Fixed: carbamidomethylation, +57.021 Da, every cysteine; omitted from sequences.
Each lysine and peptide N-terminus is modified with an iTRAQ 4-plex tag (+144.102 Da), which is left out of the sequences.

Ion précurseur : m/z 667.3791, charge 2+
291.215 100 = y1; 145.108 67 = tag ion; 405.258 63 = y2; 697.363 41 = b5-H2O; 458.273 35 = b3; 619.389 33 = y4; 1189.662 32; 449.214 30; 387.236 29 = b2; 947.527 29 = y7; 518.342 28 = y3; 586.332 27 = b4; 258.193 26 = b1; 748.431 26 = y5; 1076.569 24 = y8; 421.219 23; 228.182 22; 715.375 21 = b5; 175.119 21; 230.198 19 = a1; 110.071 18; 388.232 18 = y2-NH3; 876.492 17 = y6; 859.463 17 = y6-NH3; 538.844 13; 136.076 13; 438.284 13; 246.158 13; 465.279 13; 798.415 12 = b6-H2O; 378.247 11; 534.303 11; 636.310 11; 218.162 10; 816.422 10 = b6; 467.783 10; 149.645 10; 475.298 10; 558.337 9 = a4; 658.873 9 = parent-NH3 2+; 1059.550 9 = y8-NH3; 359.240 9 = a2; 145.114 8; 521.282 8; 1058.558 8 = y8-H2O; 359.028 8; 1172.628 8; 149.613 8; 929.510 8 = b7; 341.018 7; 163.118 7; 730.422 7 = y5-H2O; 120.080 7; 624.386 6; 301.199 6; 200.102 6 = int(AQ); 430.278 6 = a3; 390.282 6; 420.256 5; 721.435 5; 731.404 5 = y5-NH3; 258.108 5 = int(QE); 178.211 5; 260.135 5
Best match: LEAQETLNK (high, 99%)
PTMs: only the fixed ones
Chemical formula: C52[13C]6H100N14[15N]2O19
Mass error: -4.2 ppm
Explained intensity: 65%
Backbone bonds with an ion: 8 of 8
Protein match: Golgi integral membrane protein 4 (Golim4, Q8BXA1)
Neutral mass: 1332.744 Da
Order not shown by the fragments: none

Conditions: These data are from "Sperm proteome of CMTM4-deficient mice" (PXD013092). Sample origin: Mus musculus. Sample details: material: sperm; itraq mix: Cmtm4 knockout and wild type. The proteins underwent trypsin digestion. Instrument used: Q Exactive.